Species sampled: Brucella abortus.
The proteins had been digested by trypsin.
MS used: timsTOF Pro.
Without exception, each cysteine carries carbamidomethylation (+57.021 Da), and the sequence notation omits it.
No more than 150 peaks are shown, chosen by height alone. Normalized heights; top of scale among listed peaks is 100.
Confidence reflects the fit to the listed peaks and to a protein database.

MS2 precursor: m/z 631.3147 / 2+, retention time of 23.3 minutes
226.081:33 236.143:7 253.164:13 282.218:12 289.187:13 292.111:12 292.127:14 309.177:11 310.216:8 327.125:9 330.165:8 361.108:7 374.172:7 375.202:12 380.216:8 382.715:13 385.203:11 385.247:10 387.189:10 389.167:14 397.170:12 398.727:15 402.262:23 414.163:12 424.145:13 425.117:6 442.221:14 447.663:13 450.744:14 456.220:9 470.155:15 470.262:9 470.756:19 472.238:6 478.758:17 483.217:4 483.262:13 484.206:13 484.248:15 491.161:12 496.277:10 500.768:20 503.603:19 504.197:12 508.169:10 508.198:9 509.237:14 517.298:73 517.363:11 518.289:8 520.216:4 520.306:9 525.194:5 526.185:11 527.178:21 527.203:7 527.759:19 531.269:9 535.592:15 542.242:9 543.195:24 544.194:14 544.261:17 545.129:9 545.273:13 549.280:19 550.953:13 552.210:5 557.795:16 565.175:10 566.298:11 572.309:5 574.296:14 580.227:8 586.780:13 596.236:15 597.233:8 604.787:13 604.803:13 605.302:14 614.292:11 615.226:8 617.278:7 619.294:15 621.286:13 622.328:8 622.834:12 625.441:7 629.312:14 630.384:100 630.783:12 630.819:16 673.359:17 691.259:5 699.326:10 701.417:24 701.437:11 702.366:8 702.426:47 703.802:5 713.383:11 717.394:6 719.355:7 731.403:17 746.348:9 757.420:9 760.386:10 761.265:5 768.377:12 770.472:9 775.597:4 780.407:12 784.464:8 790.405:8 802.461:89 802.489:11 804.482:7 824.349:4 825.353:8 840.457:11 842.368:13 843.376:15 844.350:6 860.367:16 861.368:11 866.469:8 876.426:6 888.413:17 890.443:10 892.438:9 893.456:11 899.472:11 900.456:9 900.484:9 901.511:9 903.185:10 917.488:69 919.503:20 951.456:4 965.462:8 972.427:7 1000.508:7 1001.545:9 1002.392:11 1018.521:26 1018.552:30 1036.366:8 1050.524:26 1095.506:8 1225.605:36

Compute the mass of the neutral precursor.
1260.615 Da; that is (m/z − 1.00728) times 2.

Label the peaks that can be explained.
802.461 y8+; 517.298 y5+; 917.488 y9+; 226.081 b2-H2O+; 1018.552 y10+; 543.195 b5-H2O+; 701.417 y7+; 500.768 y10-H2O++; 557.795 y11-H2O++; 860.367 b8+; 450.744 y9-NH3++; 544.194 b5-H2O+ M+1; 389.167 int. TDTA; 289.187 y3+; 842.368 b8-H2O+; 861.368 b8+ M+1; 899.472 y9-H2O+; 385.247 y4-NH3+; 900.456 y9-NH3+; 327.125 b3-H2O+; 615.226 b6-NH3+; 784.464 y8-H2O+

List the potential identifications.
ENTDTAIDIAAK
Assignment confidence: 0.99

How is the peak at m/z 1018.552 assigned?
The ion at m/z 1018.552 is y10+, corresponding to the last 10 residues (TDTAIDIAAK), charge 1+.